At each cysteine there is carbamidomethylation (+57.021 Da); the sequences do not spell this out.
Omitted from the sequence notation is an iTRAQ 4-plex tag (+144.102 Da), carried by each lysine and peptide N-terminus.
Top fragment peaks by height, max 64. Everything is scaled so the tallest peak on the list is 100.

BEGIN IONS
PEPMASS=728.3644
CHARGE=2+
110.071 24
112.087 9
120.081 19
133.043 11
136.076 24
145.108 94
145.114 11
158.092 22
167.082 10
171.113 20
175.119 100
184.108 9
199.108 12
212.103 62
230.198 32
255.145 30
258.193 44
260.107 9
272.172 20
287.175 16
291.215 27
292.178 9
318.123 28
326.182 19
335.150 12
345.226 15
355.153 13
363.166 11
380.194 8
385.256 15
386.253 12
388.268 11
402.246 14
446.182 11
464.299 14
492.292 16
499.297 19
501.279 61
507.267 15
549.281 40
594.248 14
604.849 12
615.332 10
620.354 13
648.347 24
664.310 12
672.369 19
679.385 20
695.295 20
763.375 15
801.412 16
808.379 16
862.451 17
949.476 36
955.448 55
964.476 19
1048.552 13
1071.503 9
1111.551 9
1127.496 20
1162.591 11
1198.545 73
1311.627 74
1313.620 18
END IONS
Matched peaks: imm(R-NH3) (112.09); imm(F) (120.08); imm(C(cam)) (133.04); tag ion (145.11); y1-NH3 (158.09); y1 (175.12); a1 (230.20); b1 (258.19); y2-NH3 (318.12); y2 (335.15); b3 (386.25); y3-NH3 (446.18); b4 (501.28); y4 (594.25); a5 (620.35); b5 (648.35); y5 (695.30); y6 (808.38); y7 (955.45); y9 (1127.50)
Assignment: LAGDFITMQCR
Estimated confidence: very high, 99%
Mods: only the fixed ones; Monoisotopic mass: 1454.7132 Da; Error: +0.7 ppm; Backbone bonds with an ion: 9 of 10; Source protein: Actin-like protein 6A (Actl6a, Q9Z2N8); Protein's organism: Mus musculus; Measured neutral mass: 1454.714 Da; Peptide ends: one end was not made by the enzyme

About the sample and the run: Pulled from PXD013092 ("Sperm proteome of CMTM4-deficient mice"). organism=Mus musculus. The sample: material: sperm; itraq mix: Cmtm4 knockout and wild type. Protease for the digest: trypsin. Measurements were performed with Q Exactive as the instrument.